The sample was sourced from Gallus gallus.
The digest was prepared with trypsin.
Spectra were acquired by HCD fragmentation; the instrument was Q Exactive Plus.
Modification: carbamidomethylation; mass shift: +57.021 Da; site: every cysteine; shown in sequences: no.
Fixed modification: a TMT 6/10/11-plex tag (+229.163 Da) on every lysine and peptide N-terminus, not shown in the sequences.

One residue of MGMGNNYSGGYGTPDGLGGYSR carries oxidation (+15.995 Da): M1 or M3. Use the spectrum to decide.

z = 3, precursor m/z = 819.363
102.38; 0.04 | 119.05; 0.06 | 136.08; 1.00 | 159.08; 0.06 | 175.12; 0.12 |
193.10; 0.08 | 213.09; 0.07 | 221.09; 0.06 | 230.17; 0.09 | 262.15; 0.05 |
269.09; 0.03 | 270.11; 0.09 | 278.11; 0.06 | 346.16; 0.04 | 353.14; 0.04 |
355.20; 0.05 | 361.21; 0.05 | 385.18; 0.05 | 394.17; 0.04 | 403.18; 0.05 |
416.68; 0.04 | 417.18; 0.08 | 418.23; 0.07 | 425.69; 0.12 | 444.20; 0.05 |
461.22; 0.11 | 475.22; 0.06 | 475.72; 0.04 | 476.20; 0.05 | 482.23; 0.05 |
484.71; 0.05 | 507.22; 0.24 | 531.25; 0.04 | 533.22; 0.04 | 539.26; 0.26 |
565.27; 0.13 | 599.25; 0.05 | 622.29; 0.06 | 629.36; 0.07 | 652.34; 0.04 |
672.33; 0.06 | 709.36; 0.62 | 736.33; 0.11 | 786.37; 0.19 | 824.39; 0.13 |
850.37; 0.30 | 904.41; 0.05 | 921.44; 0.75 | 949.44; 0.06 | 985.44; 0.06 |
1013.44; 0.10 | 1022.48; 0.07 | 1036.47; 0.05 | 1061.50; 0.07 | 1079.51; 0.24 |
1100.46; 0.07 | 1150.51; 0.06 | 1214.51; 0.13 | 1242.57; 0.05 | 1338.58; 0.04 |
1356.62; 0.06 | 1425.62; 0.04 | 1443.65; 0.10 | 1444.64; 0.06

A modification at M3 accounts for b1 at 361.21 and b2 at 418.23, whereas one at M1 does not. Localized to M3: MGM[Oxidation]GNNYSGGYGTPDGLGGYSR.

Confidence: very high, 98%
Peak identities:
| m/z | ion |
|---|---|
| 136.08 | immonium Y |
| 159.08 | GT internal |
| 175.12 | y1 |
| 193.10 | GY-CO internal |
| 213.09 | PD internal |
| 221.09 | GY internal |
| 230.17 | tag ion |
| 262.15 | y2 |
| 270.11 | PDG internal |
| 278.11 | NY internal |
| 361.21 | b1 |
| 418.23 | b2 |
| 461.22 | y9++ |
| 482.23 | y4 |
| 531.25 | y11-H2O++ |
| 539.26 | y5 |
| 565.27 | b3 |
| 622.29 | b4 |
| 652.34 | y6 |
| 709.36 | y7 |
| 736.33 | b5 |
| 786.37 | b6-CH4SO |
| 824.39 | y8 |
| 850.37 | b6 |
| 904.41 | y9-NH3 |
| 921.44 | y9 |
| 949.44 | b7-CH4SO |
| 985.44 | a7 |
| 1013.44 | b7 |
| 1022.48 | y10 |
| 1036.47 | b8-CH4SO |
| 1061.50 | y11-H2O |
| 1079.51 | y11 |
| 1100.46 | b8 |
| 1150.51 | b10-CH4SO |
| 1214.51 | b10 |
| 1242.57 | y12 |
| 1356.62 | y14 |
| 1443.65 | y15 |